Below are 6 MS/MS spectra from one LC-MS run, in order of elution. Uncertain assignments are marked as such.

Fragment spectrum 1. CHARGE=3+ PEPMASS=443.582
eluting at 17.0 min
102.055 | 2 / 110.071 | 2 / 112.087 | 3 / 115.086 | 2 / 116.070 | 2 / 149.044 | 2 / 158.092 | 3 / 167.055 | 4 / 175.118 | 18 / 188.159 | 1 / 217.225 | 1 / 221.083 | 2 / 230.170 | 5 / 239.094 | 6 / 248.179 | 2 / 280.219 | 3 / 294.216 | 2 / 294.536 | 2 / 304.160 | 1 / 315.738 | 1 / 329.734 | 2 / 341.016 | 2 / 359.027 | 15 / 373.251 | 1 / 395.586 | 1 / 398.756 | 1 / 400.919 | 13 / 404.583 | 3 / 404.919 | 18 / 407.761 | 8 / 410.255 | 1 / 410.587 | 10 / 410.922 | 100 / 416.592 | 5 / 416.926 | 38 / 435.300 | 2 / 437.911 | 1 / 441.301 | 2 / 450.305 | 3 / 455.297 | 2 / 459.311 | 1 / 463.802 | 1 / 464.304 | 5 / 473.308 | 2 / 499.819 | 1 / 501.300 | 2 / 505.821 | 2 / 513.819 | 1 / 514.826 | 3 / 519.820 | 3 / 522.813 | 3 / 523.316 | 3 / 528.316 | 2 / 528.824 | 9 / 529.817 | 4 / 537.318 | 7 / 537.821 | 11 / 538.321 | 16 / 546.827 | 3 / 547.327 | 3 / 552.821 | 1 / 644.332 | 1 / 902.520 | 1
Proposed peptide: (+229.16)-K(+229.16)ASS(+79.97)LER
ID confidence: likely
Also possible: (+229.16)-K(+229.16)AS(+79.97)SLER (long shot)
The site of the modification is ambiguous.
Measured neutral mass: 1327.724 Da
Labelled peaks, taking the likeliest candidate: 175.118 (y1); 304.160 (y2); 294.216 (b1++); 329.734 (b2++); 373.251 (b3++); 158.092 (y1-NH3); 644.332 (y6-H3PO4); 407.761 (b4-H3PO4++); 464.304 (b5-H3PO4++); 528.824 (b6-H3PO4++); 410.922 (p-H3PO4+++); 102.055 (imm. E); 112.087 (imm. R-NH3); 230.170 (intact tag)

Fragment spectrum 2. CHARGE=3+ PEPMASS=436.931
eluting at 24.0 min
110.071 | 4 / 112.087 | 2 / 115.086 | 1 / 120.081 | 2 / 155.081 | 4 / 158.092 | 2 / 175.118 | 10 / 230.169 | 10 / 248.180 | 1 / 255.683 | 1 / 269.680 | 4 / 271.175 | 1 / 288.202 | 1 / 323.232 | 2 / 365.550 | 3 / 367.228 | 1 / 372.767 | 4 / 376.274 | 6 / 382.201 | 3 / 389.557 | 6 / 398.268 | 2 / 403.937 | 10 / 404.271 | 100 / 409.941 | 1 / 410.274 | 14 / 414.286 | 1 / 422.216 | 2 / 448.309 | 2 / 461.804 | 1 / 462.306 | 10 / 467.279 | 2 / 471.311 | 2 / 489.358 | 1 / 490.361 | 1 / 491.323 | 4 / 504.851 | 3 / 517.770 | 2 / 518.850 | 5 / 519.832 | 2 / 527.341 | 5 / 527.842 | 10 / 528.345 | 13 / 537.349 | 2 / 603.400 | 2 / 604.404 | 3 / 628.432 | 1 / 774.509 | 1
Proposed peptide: (+229.16)-PGT(+79.97)VK(+229.16)LR
ID confidence: very likely
PTMs: a TMT 6/10/11-plex tag on the N-terminus, phosphorylation on T3 and a TMT 6/10/11-plex tag on K5 | Chemical formula: C50[13C]8H104N13[15N]2O16P | Cleavages seen: 4 of 6 | Measured neutral mass: 1307.771 Da
Labelled peaks: 175.118 (y1); 288.202 (y2); 323.232 (y3++); 372.767 (y4++); 158.092 (y1-NH3); 271.175 (y2-NH3); 628.432 (y3-NH3); 414.286 (y5-H3PO4++); 467.279 (b3-H3PO4); 462.306 (b5-H3PO4++); 518.850 (b6-H3PO4++); 404.271 (p-H3PO4+++); 112.087 (imm. R-NH3); 230.169 (intact tag)

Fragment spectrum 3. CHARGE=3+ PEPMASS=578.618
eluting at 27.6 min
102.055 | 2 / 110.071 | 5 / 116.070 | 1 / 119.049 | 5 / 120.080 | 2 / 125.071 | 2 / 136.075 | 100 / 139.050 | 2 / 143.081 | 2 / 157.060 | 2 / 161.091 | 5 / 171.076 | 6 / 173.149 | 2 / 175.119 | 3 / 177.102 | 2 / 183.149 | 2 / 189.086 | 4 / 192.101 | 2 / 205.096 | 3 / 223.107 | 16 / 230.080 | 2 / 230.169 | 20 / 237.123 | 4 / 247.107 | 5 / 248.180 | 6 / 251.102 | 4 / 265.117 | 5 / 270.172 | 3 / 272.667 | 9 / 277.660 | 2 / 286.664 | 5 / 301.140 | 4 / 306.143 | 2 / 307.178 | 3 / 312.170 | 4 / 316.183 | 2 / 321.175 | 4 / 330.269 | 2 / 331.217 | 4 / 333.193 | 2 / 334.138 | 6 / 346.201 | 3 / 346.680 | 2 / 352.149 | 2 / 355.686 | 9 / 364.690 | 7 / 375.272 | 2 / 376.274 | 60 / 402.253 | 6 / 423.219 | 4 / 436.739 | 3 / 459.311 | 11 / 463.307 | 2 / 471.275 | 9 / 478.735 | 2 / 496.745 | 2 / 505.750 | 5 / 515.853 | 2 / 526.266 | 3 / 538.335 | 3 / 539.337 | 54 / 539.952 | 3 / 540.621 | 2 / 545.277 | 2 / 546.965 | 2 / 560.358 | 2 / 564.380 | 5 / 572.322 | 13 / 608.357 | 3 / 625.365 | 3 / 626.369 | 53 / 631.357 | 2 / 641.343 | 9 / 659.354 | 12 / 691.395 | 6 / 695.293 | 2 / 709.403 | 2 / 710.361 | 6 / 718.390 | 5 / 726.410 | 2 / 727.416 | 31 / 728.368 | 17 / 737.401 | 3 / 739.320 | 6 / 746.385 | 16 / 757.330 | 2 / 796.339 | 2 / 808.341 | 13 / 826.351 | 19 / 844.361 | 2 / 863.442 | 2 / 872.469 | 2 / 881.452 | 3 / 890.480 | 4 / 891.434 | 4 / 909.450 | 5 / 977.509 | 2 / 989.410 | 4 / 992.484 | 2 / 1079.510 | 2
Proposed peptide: (+229.16)-TAS(+79.97)TSSYTSYK(+229.16)
ID confidence: very likely
PTMs: a TMT 6/10/11-plex tag on the N-terminus, phosphorylation on S3 and a TMT 6/10/11-plex tag on K11 | Chemical formula: C67[13C]8H119N14[15N]2O28P | Cleavages seen: 8 of 10 | Measured neutral mass: 1732.832 Da
Labelled peaks: 376.274 (y1); 539.337 (y2); 270.172 (y2++); 626.369 (y3); 727.416 (y4); 890.480 (y5); 977.509 (y6); 331.217 (b1); 402.253 (b2); 757.330 (b5); 844.361 (b6); 608.357 (y3-H2O); 709.403 (y4-H2O); 872.469 (y5-H2O); 436.739 (y5-H2O++); 471.275 (b3-H3PO4); 572.322 (b4-H3PO4); 659.354 (b5-H3PO4); 739.320 (b5-H2O); 746.385 (b6-H3PO4); 826.351 (b6-H2O); 909.450 (b7-H3PO4); 989.410 (b7-H2O); 161.091 (int. TS-CO); 171.076 (int. TS-H2O); 189.086 (int. TS); 223.107 (int. SY-CO); 237.123 (int. YT-CO); 247.107 (int. YT-H2O); 251.102 (int. SY); 265.117 (int. YT); 334.138 (int. SYT-H2O); 352.149 (int. SYT); 136.075 (imm. Y); 230.169 (intact tag)

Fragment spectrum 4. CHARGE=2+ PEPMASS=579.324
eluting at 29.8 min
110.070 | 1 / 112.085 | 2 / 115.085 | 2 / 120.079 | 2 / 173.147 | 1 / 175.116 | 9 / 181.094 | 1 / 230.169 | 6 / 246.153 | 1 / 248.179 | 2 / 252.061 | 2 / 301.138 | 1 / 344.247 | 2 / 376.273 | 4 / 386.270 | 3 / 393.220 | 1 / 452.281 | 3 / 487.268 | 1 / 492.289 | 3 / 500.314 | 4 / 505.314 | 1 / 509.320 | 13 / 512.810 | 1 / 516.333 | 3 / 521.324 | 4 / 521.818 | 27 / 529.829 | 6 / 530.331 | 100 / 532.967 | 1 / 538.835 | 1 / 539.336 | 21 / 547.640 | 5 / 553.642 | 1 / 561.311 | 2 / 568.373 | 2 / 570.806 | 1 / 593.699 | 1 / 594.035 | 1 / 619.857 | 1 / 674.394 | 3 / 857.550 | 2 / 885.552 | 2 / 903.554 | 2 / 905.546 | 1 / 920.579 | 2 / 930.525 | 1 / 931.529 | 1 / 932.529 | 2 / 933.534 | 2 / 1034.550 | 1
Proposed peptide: (+229.16)-RLS(+79.97)VFAR
ID confidence: very likely
PTMs: a TMT 6/10/11-plex tag on the N-terminus and phosphorylation on S3 | Chemical formula: C46[13C]4H86N14[15N]O14P | Cleavages seen: 5 of 6 | Measured neutral mass: 1156.633 Da
Labelled peaks: 175.116 (y1); 246.153 (y2); 393.220 (y3); 492.289 (y4); 386.270 (b1); 561.311 (y5-H3PO4); 674.394 (y6-H3PO4); 568.373 (b3-H3PO4); 885.552 (b6-H3PO4); 530.331 (p-H3PO4++); 570.806 (p-NH3++); 112.085 (imm. R-NH3); 120.079 (imm. F); 230.169 (intact tag)

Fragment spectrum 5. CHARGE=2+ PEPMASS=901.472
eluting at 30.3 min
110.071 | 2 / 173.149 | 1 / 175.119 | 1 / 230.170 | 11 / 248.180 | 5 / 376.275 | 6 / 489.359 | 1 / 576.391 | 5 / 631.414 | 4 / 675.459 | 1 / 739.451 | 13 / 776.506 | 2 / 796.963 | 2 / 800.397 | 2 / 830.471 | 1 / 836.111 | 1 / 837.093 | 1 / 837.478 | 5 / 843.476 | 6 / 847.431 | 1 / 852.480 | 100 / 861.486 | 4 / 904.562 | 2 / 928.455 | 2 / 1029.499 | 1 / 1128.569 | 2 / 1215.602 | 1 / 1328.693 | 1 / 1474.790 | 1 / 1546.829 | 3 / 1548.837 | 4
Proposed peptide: (+42.01)-S(+79.97)DSEK(+229.16)QTVSLK(+229.16)
ID confidence: near certain
PTMs: acetylation on the N-terminus, phosphorylation on S1, a TMT 6/10/11-plex tag on K5 and a TMT 6/10/11-plex tag on K11 | Chemical formula: C68[13C]8H131N16[15N]2O29P | Cleavages seen: 9 of 10 | Measured neutral mass: 1800.929 Da
Labelled peaks: 376.275 (y1); 489.359 (y2); 576.391 (y3); 675.459 (y4); 776.506 (y5); 904.562 (y6); 631.414 (y7++); 739.451 (y9++); 796.963 (y10++); 800.397 (b5-H3PO4); 928.455 (b6-H3PO4); 1029.499 (b7-H3PO4); 1128.569 (b8-H3PO4); 1215.602 (b9-H3PO4); 1328.693 (b10-H3PO4); 852.480 (p-H3PO4++); 230.170 (intact tag)

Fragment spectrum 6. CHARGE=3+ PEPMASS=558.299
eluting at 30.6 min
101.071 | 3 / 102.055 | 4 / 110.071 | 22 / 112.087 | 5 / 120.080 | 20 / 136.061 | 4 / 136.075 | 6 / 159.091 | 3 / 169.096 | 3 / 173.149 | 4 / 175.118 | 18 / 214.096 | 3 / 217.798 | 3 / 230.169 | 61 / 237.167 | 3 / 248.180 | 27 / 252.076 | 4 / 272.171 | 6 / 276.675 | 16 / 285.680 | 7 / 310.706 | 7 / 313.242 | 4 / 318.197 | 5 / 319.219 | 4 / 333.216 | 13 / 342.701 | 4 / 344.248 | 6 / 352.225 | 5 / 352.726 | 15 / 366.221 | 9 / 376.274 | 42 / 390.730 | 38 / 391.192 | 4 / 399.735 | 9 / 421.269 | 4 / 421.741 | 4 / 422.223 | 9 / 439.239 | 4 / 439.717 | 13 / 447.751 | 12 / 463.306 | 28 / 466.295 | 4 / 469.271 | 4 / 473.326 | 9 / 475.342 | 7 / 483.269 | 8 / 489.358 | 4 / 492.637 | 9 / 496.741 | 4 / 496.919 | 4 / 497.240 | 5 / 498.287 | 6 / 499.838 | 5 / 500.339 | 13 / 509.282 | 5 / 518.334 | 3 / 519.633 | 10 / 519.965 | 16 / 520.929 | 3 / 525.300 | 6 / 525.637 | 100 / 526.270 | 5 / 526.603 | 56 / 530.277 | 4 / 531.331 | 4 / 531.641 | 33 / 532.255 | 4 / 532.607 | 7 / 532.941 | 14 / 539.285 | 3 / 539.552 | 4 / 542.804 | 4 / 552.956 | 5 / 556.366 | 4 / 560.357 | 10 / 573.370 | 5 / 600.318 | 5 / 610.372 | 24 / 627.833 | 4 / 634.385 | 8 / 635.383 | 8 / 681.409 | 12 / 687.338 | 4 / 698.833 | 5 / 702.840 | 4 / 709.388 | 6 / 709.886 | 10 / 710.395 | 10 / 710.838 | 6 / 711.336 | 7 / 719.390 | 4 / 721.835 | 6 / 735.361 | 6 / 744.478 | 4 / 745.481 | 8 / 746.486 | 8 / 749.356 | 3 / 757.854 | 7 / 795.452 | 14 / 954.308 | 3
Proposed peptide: (+229.16)-RPS(+79.97)IDNAFSK(+229.16)
ID confidence: very likely
PTMs: a TMT 6/10/11-plex tag on the N-terminus, phosphorylation on S3 and a TMT 6/10/11-plex tag on K10 | Chemical formula: C65[13C]8H120N17[15N]2O23P | Cleavages seen: 5 of 9 | Measured neutral mass: 1671.875 Da
Labelled peaks: 376.274 (y1); 463.306 (y2); 610.372 (y3); 681.409 (y4); 795.452 (y5); 439.717 (b5++); 496.741 (b6++); 532.255 (b7++); 466.295 (b2-NH3); 276.675 (b3-H3PO4++); 333.216 (b4-H3PO4++); 390.730 (b5-H3PO4++); 447.751 (b6-H3PO4++); 483.269 (b7-H3PO4++); 600.318 (b9-H3PO4++); 525.637 (p-H3PO4+++); 112.087 (imm. R-NH3); 120.080 (imm. F); 230.169 (intact tag)

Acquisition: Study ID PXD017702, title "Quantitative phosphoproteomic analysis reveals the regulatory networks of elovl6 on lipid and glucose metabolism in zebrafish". The sample is from Danio rerio. Liver lysis in 8 M urea, trypsin digestion, TMT labelling and pooling, high-pH reverse-phase fractionation into 6 fractions, IMAC phosphopeptide enrichment; nanoLC (EASY-nLC 1000) Q Exactive Plus DDA, HCD. For digestion, trypsin was used. For these measurements the instrument was Q Exactive Plus and fragmentation was done by HCD.